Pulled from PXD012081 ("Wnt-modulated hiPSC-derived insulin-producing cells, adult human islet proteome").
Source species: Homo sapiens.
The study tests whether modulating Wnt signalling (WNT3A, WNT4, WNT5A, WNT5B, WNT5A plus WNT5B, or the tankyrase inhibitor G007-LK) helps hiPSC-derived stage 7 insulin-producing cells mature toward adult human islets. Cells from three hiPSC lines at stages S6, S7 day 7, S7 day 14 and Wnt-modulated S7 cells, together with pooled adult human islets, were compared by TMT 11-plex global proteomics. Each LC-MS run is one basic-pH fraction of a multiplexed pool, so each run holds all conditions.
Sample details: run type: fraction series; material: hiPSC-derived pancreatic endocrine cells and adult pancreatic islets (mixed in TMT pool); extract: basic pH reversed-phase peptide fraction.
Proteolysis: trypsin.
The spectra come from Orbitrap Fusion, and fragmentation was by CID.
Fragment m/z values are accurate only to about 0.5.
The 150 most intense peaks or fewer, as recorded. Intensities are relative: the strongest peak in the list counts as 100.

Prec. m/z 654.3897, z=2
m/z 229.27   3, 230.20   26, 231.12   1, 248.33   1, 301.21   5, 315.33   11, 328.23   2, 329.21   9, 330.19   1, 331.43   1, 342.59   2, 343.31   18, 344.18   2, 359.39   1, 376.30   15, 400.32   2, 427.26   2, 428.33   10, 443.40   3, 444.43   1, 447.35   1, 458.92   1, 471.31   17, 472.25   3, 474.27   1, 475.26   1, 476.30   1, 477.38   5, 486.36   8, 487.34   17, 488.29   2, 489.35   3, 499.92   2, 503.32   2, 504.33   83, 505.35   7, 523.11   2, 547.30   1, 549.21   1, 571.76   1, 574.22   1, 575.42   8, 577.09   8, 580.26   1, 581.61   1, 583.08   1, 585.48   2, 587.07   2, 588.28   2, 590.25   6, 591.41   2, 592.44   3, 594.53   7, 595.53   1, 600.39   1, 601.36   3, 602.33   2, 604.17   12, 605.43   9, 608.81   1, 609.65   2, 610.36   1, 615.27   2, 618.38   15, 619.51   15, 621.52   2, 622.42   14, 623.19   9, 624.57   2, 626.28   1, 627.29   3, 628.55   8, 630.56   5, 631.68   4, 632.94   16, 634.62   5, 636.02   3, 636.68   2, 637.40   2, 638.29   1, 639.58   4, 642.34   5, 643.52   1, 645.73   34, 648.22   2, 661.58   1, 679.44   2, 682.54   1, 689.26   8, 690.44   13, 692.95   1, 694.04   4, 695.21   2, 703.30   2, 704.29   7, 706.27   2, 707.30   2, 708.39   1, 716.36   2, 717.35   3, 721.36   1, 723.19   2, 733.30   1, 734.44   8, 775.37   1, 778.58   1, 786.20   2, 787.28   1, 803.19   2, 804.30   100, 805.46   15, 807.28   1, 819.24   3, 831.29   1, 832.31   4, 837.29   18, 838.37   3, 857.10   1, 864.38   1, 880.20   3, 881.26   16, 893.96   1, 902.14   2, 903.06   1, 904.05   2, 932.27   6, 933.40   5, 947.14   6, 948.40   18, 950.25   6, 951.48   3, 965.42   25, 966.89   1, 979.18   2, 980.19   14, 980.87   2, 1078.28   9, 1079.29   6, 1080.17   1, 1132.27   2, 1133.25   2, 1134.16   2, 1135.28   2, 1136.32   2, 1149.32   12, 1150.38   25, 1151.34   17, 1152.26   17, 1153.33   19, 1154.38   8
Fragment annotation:
y_1 +K[TMT6plex]	376.30
y_2 +Q	504.33
y_4 +AD	690.44
y_6 +QF	965.42
b_1 +[TMT6plex]-I	343.31
b_2 +Q	471.31
b_3 +F	618.38
b_5 +AD	804.30
y_2-18	486.36
y_2-17	487.34
a_1	315.33
a_2	443.40
prec-18^2	645.73
b_2 iso1	472.25
y_2-17 iso1	488.29
y_2 iso1	505.35
b_5 iso1	805.46
Interpretation: [TMT6plex]-IQFADQK[TMT6plex] [99%]
Modifications: a TMT 6/10/11-plex tag on the N-terminus and a TMT 6/10/11-plex tag on K7
Elemental formula: C54[13C]8H100N12[15N]2O16
Precursor mass error: -0.2 ppm
Backbone bonds with an ion: 5 of 6
Protein match: Adenosylhomocysteinase 3 (AHCYL2, Q96HN2)